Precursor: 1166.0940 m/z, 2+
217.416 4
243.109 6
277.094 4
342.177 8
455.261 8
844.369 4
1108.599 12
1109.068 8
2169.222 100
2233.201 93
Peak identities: 1109.07 -> y18++ | 243.11 -> b2+ | 342.18 -> b3+ | 455.26 -> b4+
Suggested sequence: NQVIIPLVLS[Phospho]PDR[Label:13C(6)]DEDLM[Oxidation]R[Label:13C(6)]
ID confidence: 60%

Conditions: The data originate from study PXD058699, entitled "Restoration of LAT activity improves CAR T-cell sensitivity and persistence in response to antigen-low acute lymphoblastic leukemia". Sample: Homo sapiens. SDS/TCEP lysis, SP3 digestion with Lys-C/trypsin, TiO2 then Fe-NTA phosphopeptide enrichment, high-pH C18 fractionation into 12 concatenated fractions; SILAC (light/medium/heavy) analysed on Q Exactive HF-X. The digesting enzyme was trypsin. The instrument used was Q Exactive HF-X. The software merged each recognised isotope cluster into one peak at charge 1.